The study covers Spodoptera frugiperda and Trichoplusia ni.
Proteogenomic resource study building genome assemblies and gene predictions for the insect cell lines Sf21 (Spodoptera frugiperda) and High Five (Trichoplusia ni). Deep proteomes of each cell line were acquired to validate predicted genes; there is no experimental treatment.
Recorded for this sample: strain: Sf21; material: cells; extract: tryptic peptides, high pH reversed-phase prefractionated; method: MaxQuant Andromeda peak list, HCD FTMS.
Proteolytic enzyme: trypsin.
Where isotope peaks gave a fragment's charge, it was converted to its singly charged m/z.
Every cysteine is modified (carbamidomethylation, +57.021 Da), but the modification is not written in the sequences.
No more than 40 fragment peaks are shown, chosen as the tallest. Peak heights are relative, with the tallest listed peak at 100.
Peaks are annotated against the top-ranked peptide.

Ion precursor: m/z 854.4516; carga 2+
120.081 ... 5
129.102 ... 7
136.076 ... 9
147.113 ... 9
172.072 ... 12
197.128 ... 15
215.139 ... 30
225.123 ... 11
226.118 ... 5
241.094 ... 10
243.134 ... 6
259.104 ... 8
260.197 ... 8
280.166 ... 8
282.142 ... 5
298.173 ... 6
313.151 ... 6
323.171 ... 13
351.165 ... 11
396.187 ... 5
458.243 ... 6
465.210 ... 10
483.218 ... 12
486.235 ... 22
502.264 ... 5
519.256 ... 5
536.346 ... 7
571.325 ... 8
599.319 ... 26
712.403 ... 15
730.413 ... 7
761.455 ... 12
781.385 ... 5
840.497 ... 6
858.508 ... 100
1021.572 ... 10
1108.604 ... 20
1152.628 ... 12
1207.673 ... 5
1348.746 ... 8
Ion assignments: 147.113 [y_1]; 260.197 [y_2]; 536.346 [y_4]; 761.455 [y_6]; 858.508 [y_7]; 1021.572 [y_8]; 1108.604 [y_9]; 1207.673 [y_10]; 243.134 [b_2]; 129.102 [y_1-H2O]; 225.123 [b_2-H2O]; 282.142 [b_3-H2O]; 396.187 [b_4-H2O]; 483.218 [b_5-H2O]; 215.139 [a_2]; 172.072 [internal GN]; 226.118 [internal PQ]; 241.094 [internal GNS-H2O]; 259.104 [internal GNS]; 323.171 [internal PPQ]; 486.235 [internal YPPQ]; 502.264 [internal PQYI]; 599.319 [internal PPQYI]; 712.403 [internal PPQYIL]; 136.076 [imm Y]
Candidate: EIGNSVSYPPQYILK
How sure: 99%
Not ruled out: none close
Formula: C79H122N18O24
Calculated monoisotopic mass: 1706.8879 Da
Share of listed intensity explained: 76%
Neutral mass: 1706.889 Da